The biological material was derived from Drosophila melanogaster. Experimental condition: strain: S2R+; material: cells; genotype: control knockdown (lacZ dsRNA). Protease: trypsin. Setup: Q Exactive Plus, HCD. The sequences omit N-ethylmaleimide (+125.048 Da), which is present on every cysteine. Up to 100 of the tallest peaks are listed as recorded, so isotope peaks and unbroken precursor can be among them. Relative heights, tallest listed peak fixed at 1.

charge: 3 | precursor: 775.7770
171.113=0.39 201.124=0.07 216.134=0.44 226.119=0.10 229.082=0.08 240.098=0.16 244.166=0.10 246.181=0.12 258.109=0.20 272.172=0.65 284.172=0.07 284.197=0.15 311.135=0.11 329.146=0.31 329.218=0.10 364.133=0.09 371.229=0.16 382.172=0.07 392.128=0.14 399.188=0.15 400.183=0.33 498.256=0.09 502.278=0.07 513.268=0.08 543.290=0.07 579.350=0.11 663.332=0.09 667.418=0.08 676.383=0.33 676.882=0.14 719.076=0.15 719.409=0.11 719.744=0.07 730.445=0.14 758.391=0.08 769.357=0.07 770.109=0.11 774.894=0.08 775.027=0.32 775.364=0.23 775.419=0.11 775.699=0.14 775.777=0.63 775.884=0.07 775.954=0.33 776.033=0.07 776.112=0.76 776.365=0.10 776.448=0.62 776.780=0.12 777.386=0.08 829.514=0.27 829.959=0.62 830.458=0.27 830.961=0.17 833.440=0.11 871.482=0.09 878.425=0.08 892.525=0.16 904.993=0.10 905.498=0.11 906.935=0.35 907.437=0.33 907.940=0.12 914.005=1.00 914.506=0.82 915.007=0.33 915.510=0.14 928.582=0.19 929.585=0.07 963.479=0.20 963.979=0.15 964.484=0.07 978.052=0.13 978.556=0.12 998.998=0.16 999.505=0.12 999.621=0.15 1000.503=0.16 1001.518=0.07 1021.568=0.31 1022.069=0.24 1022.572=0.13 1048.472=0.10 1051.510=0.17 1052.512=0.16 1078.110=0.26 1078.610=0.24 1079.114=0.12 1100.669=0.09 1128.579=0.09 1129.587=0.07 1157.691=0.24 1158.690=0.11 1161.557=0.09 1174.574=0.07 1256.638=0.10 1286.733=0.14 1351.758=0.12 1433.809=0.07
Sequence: AVISKPAPQFEGTAVVNKEIVK (0.99)
Precursor mass error: -0.5 ppm
Explained intensity: 47%
Cleavages seen: 14 of 21
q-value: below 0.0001
Organism: Drosophila melanogaster
Residues the ladder does not order: A1-V2, P6-A7, P8-Q9, N17-I20, V21-K22
Annotated peaks: {"171.11": "b2", "246.18": "y2", "284.20": "b3", "329.22": "internal ISK", "371.23": "b4", "579.35": "y11^2", "667.42": "b7", "719.08": "y20^3", "719.41": "y20^3 M+1", "719.74": "y20^3 M+2", "730.45": "y6", "770.11": "precursor-17^3", "775.78": "precursor^3", "829.51": "y7", "829.96": "y15^2", "830.46": "y15^2 M+1", "830.96": "y15^2 M+2", "892.53": "b9", "904.99": "y17-18^2", "905.50": "y17-18^2 M+1", "914.01": "y17^2", "914.51": "y17^2 M+1", "915.01": "y17^2 M+2", "915.51": "y17^2 M+3", "928.58": "y8", "929.59": "y8 M+1", "978.05": "y18^2", "978.56": "y18^2 M+1", "999.62": "y9", "1021.57": "y19^2", "1022.07": "y19^2 M+1", "1022.57": "y19^2 M+2", "1078.11": "y20^2", "1078.61": "y20^2 M+1", "1079.11": "y20^2 M+2", "1100.67": "y10", "1157.69": "y11", "1158.69": "y11 M+1", "1286.73": "y12", "1433.81": "y13"}